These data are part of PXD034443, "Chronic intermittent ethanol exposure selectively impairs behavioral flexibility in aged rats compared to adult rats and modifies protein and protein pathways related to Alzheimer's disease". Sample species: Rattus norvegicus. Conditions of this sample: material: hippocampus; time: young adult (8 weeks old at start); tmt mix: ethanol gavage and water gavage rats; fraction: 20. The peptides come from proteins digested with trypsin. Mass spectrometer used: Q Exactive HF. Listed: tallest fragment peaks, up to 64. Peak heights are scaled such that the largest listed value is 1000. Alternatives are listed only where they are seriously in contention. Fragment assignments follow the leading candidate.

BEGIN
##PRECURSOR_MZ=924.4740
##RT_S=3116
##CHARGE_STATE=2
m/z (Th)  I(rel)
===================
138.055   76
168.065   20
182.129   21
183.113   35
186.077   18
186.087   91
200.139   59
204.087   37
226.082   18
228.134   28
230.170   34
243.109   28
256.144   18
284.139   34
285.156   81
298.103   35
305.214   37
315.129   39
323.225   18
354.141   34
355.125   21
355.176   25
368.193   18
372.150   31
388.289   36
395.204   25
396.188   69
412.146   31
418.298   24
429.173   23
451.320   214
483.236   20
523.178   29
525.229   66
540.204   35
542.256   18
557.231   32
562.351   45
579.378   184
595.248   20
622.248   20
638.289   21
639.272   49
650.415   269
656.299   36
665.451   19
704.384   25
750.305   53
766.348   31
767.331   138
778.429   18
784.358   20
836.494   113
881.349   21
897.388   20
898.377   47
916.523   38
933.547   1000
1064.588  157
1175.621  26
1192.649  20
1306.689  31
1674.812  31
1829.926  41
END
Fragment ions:
933.55	y5
650.42	y3
451.32	y1
579.38	y2
1064.59	y6
767.33	b7-NH3
836.49	y4
186.09	GQ internal
285.16	b3
396.19	b4-NH3
525.23	b5-NH3
200.14	a2
639.27	b6-NH3
898.38	b8-NH3
562.35	y2-NH3
315.13	GQE internal
916.52	y5-NH3
305.21	cleaved tag
656.30	b6
284.14	PW internal
354.14	QEN-H2O internal
766.35	b7-H2O
372.15	QEN internal
1306.69	y8
243.11	NQ internal
228.13	b2
1175.62	y7-NH3
395.20	b4-H2O
355.18	PWA internal
429.17	GQEN internal
638.29	b6-H2O
784.36	b7
897.39	b8-H2O
483.24	PWAQ internal
1192.65	y7
542.26	b5
256.14	PW-CO internal
Hits: {"QVGQENQMPWAQK[TMTpro]": "firm, 99%"}
Modified residues: a TMTpro tag on K13
Elemental formula: C74[13C]7H127N21[15N]2O24S
Intensity explained: 80%
Backbone bonds with an ion: 10 of 12
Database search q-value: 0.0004
Source protein: Maleylacetoacetate isomerase (Gstz1, P57113)